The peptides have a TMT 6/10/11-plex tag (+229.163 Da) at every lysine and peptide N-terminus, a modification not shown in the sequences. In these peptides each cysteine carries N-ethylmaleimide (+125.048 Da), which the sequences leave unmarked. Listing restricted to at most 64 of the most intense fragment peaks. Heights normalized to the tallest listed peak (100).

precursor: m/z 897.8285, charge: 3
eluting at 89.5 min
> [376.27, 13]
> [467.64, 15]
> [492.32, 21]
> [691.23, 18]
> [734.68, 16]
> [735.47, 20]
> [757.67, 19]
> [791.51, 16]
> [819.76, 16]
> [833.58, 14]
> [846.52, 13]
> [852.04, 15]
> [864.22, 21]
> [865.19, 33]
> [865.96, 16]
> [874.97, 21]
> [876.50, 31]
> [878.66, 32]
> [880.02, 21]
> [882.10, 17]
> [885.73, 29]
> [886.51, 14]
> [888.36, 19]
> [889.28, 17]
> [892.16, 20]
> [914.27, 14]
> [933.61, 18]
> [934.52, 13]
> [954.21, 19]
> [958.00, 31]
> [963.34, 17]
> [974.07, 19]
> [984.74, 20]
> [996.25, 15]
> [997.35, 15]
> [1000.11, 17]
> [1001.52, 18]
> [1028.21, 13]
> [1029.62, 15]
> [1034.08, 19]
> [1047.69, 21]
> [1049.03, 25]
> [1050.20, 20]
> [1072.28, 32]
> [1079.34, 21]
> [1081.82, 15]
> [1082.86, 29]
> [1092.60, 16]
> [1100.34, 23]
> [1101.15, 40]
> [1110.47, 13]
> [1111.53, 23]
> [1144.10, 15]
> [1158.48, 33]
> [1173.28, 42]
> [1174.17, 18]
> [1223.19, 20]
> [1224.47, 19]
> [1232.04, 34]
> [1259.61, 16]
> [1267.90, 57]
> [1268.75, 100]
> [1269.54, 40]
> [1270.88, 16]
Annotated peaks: y1 +K at 376.27, y4 +SLK at 933.61, y4(2+) at 467.64, y10(2+) at 791.51, y11(2+) +F at 865.19, y15(2+) at 1072.28, b2 +FD at 492.32, b5 +GGE at 735.47, b7 +EV at 963.34, b8 +F at 1110.47, b14(2+) at 880.02, b8-18 at 1092.60, y3 or b6-18 at 846.52, y17(2+) or b17(2+) at 1158.48, precursor-18(3+) at 892.16, y4 M+1 at 934.52
Putative peptide: FDGGEEVFLSGEFN(deam)SLKK - likely; FDGGEEVFLSGEFNSLKK selected as M+1 - unlikely
Source protein: 2,4-dienoyl-CoA reductase [(3E)-enoyl-CoA-producing], mitochondrial (Decr1, Q9CQ62)
Protein positions: 299-316
Taxon: Mus musculus

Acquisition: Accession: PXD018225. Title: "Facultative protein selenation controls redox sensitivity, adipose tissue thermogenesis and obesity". The sample under study is from Mus musculus. Proteins were proteolysed with trypsin. The measurements used LTQ Orbitrap Velos as the mass spectrometer and CID for fragmentation. Fragment m/z values are accurate only to about 0.5.